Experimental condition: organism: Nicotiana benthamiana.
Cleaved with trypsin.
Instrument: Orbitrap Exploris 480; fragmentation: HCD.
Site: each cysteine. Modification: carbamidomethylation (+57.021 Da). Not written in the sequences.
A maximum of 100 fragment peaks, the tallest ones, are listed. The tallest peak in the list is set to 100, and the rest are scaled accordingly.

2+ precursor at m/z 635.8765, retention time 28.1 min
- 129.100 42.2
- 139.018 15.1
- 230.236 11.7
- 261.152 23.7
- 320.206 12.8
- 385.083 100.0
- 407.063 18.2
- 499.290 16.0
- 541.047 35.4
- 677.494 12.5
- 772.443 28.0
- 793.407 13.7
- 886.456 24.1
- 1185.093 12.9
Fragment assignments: 772.44 -> y7, 261.15 -> y2, 499.29 -> b4
Peptide candidates: {"KQNKPSTLLNK": 0.60}
Neutral mass: 1269.738 Da